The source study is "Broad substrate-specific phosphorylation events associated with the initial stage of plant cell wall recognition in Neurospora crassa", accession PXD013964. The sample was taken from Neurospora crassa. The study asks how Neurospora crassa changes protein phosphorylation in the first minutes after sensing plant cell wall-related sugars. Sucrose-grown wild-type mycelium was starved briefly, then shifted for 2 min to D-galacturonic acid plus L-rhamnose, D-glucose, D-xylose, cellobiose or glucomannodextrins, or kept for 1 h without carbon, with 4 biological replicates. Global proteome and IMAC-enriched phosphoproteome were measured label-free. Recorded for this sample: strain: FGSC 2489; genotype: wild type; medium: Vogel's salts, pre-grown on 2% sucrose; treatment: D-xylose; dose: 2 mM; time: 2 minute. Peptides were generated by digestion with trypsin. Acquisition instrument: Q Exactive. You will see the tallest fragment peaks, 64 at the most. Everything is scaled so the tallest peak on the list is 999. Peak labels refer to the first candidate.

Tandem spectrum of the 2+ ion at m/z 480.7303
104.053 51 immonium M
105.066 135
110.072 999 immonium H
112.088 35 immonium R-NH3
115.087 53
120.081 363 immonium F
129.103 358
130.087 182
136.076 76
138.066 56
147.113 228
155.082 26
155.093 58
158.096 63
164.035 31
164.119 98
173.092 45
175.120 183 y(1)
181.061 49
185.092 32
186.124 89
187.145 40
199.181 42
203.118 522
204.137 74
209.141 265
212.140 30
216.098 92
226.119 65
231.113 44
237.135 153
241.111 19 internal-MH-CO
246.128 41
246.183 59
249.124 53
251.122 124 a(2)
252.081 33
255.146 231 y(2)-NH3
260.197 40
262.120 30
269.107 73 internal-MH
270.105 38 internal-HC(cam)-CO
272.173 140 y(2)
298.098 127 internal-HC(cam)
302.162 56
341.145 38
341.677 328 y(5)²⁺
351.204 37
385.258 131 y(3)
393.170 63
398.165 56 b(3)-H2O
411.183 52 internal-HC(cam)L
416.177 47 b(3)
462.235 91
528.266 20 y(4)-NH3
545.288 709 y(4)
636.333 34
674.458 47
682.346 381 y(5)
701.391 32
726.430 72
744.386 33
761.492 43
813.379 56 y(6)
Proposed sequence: FMHC(cam)LPR, probability 99%
Theoretical neutral mass: 959.4470 Da; Bond coverage: 6 of 6; Protein: Ornithine carbamoyltransferase, mitochondrial (arg-12, Q1K5I2); Residues: 314-320; Protein's organism: Neurospora crassa